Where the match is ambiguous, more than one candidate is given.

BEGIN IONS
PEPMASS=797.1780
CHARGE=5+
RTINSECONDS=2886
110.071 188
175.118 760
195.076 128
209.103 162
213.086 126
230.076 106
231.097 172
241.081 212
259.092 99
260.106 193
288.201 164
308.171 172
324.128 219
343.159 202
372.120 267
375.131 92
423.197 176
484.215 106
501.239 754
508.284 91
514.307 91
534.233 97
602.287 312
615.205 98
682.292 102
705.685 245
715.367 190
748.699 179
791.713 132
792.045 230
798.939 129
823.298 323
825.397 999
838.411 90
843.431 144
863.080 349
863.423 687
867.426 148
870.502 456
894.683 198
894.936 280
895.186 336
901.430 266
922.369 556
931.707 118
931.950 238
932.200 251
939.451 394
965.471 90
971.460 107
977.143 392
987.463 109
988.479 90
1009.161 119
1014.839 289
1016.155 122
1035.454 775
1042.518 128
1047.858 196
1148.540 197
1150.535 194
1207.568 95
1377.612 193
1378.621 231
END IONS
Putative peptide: EEMQDAHVILNDITEEC[+57.0215]RPPSSLITRVSYFAVFD
Posterior probability: 90%
Chemical formula: C174H269N45O58S2 | Calculated mass: 3980.8925 Da | Mass error: -9.7 ppm | Intensity explained: 54% | Cleavages seen: 11 of 33 | Source protein: Integrin-linked kinase-associated serine/threonine phosphatase 2C (ILKAP, Q9H0C8) | Location: 119-152 | Protein's organism: Homo sapiens
Marked peaks: 705.685 = y18+++, 748.699 = y19+++, 791.713 = y20+++, 825.397 = y21+++, 863.080 = y22+++, 901.430 = y23+++, 939.451 = y24+++, 977.143 = y25+++, 1014.839 = y26+++, 1047.858 = y27+++, 259.092 = b2+, 241.081 = b2-H2O+, 372.120 = b3-H2O+, 615.205 = b5-H2O+, 823.298 = b7-H2O+, 922.369 = b8-H2O+, 1035.454 = b9-H2O+, 1148.540 = b10-H2O+, 1377.612 = b12-H2O+, 231.097 = a2+, 209.103 = AH internal, 230.076 = ND internal, 260.106 = MQ internal, 308.171 = AHV internal, 324.128 = DAH internal, 343.159 = LND internal, 375.131 = MQD internal, 423.197 = DAHV internal, 110.071 = immonium H, 792.045 = y20+++ 13C, 1378.621 = b12-H2O+ 13C

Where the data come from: Sample: Homo sapiens. Precursors were fragmented using HCD.